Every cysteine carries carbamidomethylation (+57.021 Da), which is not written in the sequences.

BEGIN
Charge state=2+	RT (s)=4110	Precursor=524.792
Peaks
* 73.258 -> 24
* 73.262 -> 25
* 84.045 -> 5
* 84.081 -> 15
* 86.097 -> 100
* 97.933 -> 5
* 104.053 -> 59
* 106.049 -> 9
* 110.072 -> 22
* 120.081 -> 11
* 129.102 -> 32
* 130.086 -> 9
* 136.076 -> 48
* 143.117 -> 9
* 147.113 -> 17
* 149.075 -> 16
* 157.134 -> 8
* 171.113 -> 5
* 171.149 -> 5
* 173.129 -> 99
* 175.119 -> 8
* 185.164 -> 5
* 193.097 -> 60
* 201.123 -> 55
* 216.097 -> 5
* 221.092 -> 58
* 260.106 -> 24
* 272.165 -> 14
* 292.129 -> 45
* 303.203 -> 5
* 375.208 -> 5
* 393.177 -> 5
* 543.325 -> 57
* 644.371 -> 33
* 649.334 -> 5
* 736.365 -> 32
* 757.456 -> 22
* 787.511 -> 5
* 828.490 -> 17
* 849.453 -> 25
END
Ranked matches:
1. GYALTPGLTR: high
Calculated mass: 1047.5713 Da; Observed mass: 1047.569 Da
Annotated peaks:
- 86.097: Imm-L/I
- 136.076: Imm-Y
- 143.117: int GL-CO
- 171.113: int GL
- 175.119: y1
- 193.097: a2
- 221.092: b2
- 272.165: y5++
- 292.129: b3
- 543.325: y5
- 644.371: y6
- 757.456: y7
- 828.490: y8

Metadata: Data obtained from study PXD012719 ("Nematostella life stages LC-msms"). This one is from Nematostella vectensis. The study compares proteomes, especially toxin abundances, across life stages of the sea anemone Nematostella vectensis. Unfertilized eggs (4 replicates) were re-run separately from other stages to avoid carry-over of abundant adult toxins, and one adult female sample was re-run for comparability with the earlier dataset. The protease used was trypsin. Fragmentation was carried out by HCD, with Q Exactive as the instrument.